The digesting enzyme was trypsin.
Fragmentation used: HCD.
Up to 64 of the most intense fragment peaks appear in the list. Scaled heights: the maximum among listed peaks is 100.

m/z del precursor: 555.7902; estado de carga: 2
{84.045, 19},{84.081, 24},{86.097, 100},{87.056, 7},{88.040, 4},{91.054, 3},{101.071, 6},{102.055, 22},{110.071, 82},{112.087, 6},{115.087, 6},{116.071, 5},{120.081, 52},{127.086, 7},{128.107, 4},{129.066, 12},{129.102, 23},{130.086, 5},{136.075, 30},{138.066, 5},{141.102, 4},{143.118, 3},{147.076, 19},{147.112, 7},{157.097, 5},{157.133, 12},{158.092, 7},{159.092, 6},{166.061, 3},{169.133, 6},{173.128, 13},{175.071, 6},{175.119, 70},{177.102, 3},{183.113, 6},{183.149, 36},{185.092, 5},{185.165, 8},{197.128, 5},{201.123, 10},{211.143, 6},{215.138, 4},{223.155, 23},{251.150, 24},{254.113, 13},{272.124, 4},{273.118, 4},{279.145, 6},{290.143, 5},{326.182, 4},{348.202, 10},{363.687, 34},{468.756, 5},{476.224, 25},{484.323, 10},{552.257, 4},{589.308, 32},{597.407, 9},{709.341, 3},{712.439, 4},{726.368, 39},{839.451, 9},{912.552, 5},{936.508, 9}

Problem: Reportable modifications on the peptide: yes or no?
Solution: No modifications to list.

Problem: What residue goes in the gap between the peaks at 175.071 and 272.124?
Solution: The distance between the peaks is 97.053, which fits the residue mass of proline (P), 97.053.

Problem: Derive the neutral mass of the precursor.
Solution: A neutral mass of 1109.566 Da follows from (m/z − 1.00728) × 2.

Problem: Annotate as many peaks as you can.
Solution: 86.097 immonium L/I, 88.040 immonium D, 110.071 immonium H, 112.087 immonium R-NH3, 147.076 a2, 157.097 internal SP-CO, 158.092 y1-NH3, 159.092 immonium W, 175.071 b2, 175.119 y1, 183.149 internal PI-CO, 185.092 internal SP, 211.143 internal PI, 223.155 internal IH-CO, 251.150 internal IH, 254.113 b3-H2O, 272.124 b3, 273.118 y2-NH3, 290.143 y2, 348.202 internal PIH, 363.687 y5(2+), 468.756 y7(2+), 476.224 y3, 552.257 internal HIWD, 589.308 y4, 709.341 y5-NH3, 726.368 y5, 839.451 y6, 936.508 y7

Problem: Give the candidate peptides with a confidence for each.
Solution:
1. SSPIHIWDR | 99%

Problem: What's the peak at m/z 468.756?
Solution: What appears at m/z 468.756 is y7(2+), namely the last 7 residues (PIHIWDR), charge 2+.